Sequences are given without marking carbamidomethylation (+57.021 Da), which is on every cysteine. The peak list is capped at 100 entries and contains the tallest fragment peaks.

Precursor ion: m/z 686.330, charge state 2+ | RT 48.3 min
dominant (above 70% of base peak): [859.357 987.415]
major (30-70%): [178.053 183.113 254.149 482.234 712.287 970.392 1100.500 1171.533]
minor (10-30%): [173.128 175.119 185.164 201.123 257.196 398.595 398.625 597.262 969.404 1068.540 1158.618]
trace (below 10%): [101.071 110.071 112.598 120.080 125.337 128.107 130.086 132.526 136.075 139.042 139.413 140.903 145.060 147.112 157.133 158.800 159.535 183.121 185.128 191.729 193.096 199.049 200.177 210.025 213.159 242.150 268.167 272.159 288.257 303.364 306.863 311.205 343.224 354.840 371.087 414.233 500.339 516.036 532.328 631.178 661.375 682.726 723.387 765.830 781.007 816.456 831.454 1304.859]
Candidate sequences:
1. VTALQFDDSGYR	secure, 99%
Chemical formula: C60H90N16O21
Monoisotopic mass: 1370.6466 Da
Matched intensity: 63%
Bond coverage: 8 of 11
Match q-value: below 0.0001
Measured neutral mass: 1370.645 Da
Residues the ladder does not order: V1-T2, S9-Y11
Assignments:
ion	m/z
y7	859.357
y8	987.415
b3-H2O	254.149
y4	482.234
y10	1171.533
b2-H2O	183.113
y8-NH3	970.392
y9	1100.500
y6	712.287
y5	597.262
y1	175.119
a2	173.128
b2	201.123
y8-H2O	969.404
imm(Y)	136.075
imm(Q)	101.071
LQ internal	242.150
imm(F)	120.080
b3	272.159
AL-CO internal	157.133
TALQ internal	414.233
AL internal	185.128
SG internal	145.060

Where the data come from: The analysed material came from Schistosoma mansoni. Conditions of this sample: material: esophageal fragment of adult worm; time: adult, 45 days after mouse infection. enzyme=trypsin. Instrument of acquisition: Q Exactive HF.